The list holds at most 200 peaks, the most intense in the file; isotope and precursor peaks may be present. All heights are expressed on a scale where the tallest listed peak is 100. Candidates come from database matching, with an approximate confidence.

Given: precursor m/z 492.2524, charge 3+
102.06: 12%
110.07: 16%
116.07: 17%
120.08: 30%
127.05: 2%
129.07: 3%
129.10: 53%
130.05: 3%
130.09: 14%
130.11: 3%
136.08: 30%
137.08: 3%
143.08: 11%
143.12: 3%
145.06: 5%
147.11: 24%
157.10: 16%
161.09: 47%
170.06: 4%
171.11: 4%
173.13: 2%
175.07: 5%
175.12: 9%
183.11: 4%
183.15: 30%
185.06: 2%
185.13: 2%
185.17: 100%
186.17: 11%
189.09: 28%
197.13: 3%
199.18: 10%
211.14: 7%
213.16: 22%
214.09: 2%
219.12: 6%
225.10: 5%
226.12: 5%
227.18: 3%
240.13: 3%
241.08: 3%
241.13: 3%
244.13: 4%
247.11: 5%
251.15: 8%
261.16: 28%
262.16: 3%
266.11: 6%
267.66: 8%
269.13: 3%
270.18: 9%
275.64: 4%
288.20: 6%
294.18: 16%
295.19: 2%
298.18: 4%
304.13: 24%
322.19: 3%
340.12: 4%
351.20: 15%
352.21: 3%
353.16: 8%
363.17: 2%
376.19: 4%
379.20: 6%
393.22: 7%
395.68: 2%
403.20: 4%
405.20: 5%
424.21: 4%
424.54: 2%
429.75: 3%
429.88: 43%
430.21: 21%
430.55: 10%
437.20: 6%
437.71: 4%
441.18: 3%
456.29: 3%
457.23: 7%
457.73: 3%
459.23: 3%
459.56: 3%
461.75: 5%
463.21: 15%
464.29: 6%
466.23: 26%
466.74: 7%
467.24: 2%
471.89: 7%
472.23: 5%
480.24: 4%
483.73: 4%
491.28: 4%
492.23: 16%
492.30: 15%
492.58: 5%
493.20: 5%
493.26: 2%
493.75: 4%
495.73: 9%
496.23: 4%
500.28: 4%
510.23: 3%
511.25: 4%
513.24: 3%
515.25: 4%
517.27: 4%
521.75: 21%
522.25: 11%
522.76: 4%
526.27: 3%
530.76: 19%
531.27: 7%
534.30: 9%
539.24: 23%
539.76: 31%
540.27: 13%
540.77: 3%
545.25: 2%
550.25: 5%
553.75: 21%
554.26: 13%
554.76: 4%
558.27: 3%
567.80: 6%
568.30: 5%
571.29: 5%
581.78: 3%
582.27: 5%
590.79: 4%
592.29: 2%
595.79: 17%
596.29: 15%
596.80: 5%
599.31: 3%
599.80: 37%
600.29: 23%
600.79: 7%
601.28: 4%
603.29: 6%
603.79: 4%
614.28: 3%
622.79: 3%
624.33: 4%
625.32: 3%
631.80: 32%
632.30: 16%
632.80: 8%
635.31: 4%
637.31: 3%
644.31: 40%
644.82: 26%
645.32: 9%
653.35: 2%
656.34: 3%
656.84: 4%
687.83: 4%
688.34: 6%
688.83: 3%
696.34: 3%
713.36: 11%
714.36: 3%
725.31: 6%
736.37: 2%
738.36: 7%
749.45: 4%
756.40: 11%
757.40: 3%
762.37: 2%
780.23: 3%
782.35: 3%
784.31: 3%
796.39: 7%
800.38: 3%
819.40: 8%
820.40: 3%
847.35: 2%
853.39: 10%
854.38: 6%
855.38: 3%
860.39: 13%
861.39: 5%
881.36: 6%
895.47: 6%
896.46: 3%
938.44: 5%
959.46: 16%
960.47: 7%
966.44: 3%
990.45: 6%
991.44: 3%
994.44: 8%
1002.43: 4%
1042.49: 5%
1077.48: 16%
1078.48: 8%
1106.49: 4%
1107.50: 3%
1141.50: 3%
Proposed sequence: VIGVM[+15.9949]VM[+15.9949]IHSDNK
Match confidence: 0.99
PTMs: oxidation on M5 and oxidation on M7
Precursor mass error: +2.3 ppm
Matched intensity: 35%
Bond coverage: 11 of 12
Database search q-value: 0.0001
Protein match: Putative proline--tRNA ligase YHR020W (YHR020W, P38708)
Neutral mass: 1473.735 Da
Order taken from the database: I8-H9
Fragment assignments: 110.07 = imm H; 129.10 = y1-H2O; 130.09 = y1-NH3; 130.11 = y1-H2O iso1; 147.11 = y1; 185.17 = a2; 186.17 = a2 iso1; 213.16 = b2; 244.13 = y2-NH3; 261.16 = y2; 262.16 = y2 iso1; 270.18 = b3; 304.13 = GVM[+15.9949] internal; 340.12 = HSD internal; 376.19 = y3; 403.20 = GVM[+15.9949]V internal; 459.23 = y12+++; 459.56 = y12+++ iso1; 463.21 = y4; 480.24 = y8++; 521.75 = y9-CH4SO++; 522.25 = y9-CH4SO++ iso1; 522.76 = y9-CH4SO++ iso2; 553.75 = y9++; 554.26 = y9++ iso1; 554.76 = y9++ iso2; 571.29 = y10-CH4SO++; 599.80 = y11-CH4SO++; 603.29 = y10++; 603.79 = y10++ iso1; 622.79 = y11-H2O++; 631.80 = y11++; 632.30 = y11++ iso1; 632.80 = y11++ iso2; 656.34 = y12-CH4SO++; 688.34 = y12++; 696.34 = y6-NH3; 713.36 = y6; 714.36 = y6 iso1; 796.39 = y7-CH4SO; 860.39 = y7; 861.39 = y7 iso1; 895.47 = y8-CH4SO; 959.46 = y8; 960.47 = y8 iso1; 1106.49 = y9; 1107.50 = y9 iso1

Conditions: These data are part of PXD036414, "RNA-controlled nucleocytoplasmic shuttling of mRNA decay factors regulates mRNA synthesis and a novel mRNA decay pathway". This one is from Saccharomyces cerevisiae. The sample: treatment: anti-FLAG pull-down (bait Xrn1-FLAG); extract: SDS-PAGE in-gel tryptic digest. Proteolysis: trypsin. Fragment spectra were generated by HCD and measured on Q Exactive.